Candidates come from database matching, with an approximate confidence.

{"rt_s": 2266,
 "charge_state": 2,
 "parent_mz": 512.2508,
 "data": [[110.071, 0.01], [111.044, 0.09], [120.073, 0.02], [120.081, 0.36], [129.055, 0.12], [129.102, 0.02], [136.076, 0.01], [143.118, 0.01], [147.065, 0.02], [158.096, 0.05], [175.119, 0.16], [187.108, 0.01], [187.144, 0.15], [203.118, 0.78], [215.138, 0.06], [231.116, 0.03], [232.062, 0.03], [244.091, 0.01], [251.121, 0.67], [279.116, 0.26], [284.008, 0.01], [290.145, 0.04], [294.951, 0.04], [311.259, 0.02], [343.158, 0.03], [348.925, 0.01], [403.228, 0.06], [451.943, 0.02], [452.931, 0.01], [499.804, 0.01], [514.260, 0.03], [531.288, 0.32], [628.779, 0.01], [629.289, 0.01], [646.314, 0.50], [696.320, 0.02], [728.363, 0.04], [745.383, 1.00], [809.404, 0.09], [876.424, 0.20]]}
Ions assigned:
ion	m/z
y1	175.119
y2	290.145
y3	403.228
y4	531.288
y5	646.314
y6	745.383
y7	876.424
b2	279.116
y4-NH3	514.260
y5-NH3	629.289
y6-NH3	728.363
a2	251.121
int(MV)	231.116
int(DQ)	244.091
int(VDQ)	343.158
immonium F	120.081
Assignment: FMVDQLDR, 99%
Modifications: none
Chemical formula: C44H70N12O14S
Theoretical neutral mass: 1022.4855 Da
Mass error: +1.5 ppm
Bond coverage: 7 of 7
Taxon: Homo sapiens
Observed mass: 1022.487 Da
Order not shown by the fragments: none

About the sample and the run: Origin (species): Homo sapiens. Proteins were digested with trypsin. Peptide fragmentation: HCD.